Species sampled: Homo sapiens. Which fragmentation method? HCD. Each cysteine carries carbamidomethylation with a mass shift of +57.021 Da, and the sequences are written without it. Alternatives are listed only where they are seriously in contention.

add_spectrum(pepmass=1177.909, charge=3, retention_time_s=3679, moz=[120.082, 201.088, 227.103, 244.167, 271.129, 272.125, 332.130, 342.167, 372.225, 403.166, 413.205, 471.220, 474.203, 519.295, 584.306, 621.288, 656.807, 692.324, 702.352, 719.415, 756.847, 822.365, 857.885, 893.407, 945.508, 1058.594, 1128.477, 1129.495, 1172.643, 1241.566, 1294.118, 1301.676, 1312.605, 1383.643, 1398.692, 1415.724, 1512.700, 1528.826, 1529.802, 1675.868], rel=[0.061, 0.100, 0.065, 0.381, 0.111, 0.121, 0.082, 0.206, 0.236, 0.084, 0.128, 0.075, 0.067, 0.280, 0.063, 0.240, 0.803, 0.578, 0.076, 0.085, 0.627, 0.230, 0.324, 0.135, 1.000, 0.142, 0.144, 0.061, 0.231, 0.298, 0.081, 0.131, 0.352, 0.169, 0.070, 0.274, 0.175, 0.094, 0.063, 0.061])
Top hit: [Acetyl]-VEAAGEDERELAAEMAAAFLNENLPESIFGAPK
Certainty: 0.99
PTMs: acetylation on the N-terminus | Elemental formula: C154H239N39O54S | Share of listed intensity explained: 95% | Bond coverage: 21 of 32 | Protein's organism: Homo sapiens
Peaks accounted for:
244.167,y2
372.225,y4
519.295,y5
719.415,y7
945.508,y9
1058.594,y10
1172.643,y11
1301.676,y12
1415.724,y13
1675.868,y15
271.129,b2
342.167,b3
413.205,b4
1128.477,b10
1241.566,b11
621.288,b11++
1312.605,b12
656.807,b12++
1383.643,b13
692.324,b13++
1512.700,b14
756.847,b14++
822.365,b15++
857.885,b16++
893.407,b17++
1294.118,b24++
1398.692,y13-NH3
201.088,EA internal
227.103,PE internal
272.125,EAA internal
332.130,AEM internal
403.166,AAEM internal
471.220,LNEN internal
120.082,immonium F